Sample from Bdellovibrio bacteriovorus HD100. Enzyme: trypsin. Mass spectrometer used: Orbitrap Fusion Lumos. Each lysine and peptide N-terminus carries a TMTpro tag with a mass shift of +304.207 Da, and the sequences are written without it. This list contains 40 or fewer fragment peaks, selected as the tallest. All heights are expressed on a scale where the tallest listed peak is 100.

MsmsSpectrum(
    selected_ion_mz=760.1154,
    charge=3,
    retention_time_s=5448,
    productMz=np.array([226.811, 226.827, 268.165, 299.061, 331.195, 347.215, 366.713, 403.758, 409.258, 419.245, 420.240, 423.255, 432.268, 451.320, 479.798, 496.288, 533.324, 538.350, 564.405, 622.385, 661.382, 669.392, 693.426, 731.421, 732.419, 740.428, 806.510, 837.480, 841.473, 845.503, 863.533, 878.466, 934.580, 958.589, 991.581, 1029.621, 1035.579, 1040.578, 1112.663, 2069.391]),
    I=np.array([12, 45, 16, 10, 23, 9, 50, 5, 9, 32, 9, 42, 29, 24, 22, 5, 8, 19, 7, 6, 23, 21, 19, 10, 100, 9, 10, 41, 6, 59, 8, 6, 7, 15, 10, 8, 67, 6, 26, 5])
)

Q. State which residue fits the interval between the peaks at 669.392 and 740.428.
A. The difference is 71.036, which corresponds to alanine (A), residue mass 71.037.

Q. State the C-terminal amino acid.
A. That is lysine (K).

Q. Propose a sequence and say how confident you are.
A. DIQAILATIPTPAMSK (confidence 0.99)

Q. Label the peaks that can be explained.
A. 451.320 -> y1, 538.350 -> y2, 669.392 -> y3, 740.428 -> y4, 837.480 -> y5, 419.245 -> y5^2, 1035.579 -> y7, 420.240 -> b1, 533.324 -> b2, 661.382 -> b3, 732.419 -> b4, 845.503 -> b5, 958.589 -> b6, 1029.621 -> b7, 1112.663 -> b8-H2O

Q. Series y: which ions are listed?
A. y1, y2, y3, y4, y5 and y7.